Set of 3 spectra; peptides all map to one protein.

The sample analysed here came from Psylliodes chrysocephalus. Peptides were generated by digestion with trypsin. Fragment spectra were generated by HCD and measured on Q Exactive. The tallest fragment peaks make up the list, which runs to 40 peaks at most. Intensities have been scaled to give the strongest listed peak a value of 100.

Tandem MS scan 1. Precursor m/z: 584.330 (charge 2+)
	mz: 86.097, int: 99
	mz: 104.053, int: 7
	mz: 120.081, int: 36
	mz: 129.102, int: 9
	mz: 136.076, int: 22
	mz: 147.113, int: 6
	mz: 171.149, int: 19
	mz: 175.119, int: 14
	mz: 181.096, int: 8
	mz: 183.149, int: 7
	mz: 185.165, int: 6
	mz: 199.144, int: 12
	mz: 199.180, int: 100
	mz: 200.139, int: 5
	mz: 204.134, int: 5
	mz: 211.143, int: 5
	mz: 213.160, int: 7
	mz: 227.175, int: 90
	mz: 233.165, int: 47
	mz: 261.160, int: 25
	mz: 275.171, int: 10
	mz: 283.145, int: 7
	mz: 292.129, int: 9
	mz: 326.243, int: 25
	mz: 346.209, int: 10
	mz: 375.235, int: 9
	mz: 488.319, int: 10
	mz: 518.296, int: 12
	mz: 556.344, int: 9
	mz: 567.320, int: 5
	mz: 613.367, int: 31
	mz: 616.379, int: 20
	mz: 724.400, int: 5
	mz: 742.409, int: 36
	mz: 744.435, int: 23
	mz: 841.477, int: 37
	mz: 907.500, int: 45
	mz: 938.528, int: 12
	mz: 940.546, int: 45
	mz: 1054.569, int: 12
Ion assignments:
| m/z | ion |
|---|---|
| 175.12 | y1 |
| 375.24 | y3 |
| 488.32 | y4 |
| 616.38 | y5 |
| 744.44 | y6 |
| 907.50 | y7 |
| 1054.57 | y8 |
| 261.16 | b2 |
| 233.17 | a2 |
| 292.13 | int(YQ) |
| 86.10 | immonium L/I |
| 120.08 | immonium F |
| 136.08 | immonium Y |
Best candidate: IFYQQLSIR (confidence 99%)
Probable co-eluting peptide: IIVVEGPLAAGK (2+, m/z 583.86): y1 147.11, y2 204.13, b2 227.18, y3 275.17, b3 326.24, y4 346.21, y6 556.34, y7 613.37, y8 742.41, y9 841.48, y10 940.55

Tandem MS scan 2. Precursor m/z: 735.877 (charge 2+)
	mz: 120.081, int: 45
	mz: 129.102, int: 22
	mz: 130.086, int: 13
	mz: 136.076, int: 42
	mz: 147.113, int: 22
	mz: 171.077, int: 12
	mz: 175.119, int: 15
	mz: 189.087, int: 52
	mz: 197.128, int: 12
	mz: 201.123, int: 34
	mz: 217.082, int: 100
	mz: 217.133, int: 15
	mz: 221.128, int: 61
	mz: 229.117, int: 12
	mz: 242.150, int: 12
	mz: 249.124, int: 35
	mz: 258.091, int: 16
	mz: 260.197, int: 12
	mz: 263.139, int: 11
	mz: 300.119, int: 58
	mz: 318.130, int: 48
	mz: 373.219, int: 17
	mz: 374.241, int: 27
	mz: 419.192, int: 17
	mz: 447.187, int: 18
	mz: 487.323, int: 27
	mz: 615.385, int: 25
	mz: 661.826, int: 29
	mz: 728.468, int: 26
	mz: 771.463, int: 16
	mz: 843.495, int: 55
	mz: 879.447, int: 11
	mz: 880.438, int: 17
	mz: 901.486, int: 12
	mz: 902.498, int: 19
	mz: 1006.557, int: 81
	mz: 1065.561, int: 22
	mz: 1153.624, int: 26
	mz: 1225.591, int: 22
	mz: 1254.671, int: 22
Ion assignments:
| m/z | ion |
|---|---|
| 147.11 | y1 |
| 260.20 | y2 |
| 374.24 | y3 |
| 487.32 | y4 |
| 615.39 | y5 |
| 728.47 | y6 |
| 843.50 | y7 |
| 1006.56 | y8 |
| 1153.62 | y9 |
| 1254.67 | y10 |
| 217.08 | b2 |
| 318.13 | b3 |
| 129.10 | y1-H2O |
| 130.09 | y1-NH3 |
| 300.12 | b3-H2O |
| 447.19 | b4-H2O |
| 189.09 | a2 |
| 201.12 | int(DI-CO) |
| 221.13 | int(TF-CO) |
| 229.12 | int(DI) |
| 242.15 | int(IQ) |
| 249.12 | int(TF) |
| 120.08 | immonium F |
| 136.08 | immonium Y |
Best candidate: SETFYDIQLNIK (confidence 99%)

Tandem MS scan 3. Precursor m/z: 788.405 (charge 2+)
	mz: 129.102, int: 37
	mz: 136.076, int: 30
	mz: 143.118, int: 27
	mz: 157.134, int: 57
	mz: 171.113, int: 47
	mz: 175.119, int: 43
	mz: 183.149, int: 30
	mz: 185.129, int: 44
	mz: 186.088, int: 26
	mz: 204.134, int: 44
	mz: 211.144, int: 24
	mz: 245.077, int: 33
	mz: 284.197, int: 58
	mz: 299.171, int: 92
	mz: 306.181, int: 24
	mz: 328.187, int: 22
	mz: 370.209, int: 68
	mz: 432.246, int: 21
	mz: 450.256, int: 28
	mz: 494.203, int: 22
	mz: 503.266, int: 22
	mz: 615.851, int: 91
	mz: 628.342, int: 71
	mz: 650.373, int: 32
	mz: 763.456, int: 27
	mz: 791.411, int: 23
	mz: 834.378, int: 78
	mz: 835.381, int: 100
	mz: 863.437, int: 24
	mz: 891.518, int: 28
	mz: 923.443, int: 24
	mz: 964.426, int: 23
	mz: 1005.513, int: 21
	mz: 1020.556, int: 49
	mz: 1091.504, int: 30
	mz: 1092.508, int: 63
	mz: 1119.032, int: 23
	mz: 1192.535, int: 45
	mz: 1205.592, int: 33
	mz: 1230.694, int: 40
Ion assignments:
| m/z | ion |
|---|---|
| 450.26 | y4 |
| 650.37 | y6 |
| 763.46 | y7 |
| 891.52 | y8 |
| 1020.56 | y9 |
| 1230.69 | y11 |
| 615.85 | y11 2+ |
| 245.08 | b2 |
| 129.10 | y1-H2O |
| 432.25 | y4-H2O |
Best candidate: EDTPLEQLSITTTK (confidence 90%)

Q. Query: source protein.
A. Ubiquitin carboxyl-terminal hydrolase 7 (PSYICH_LOCUS1985, A0A9P0CJ07).

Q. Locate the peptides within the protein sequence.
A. SETFYDIQLNIK (360-371), IFYQQLSIR (891-899), EDTPLEQLSITTTK (971-984).

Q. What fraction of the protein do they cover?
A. The sequence coverage is 35 of 1118 residues, equal to 3%.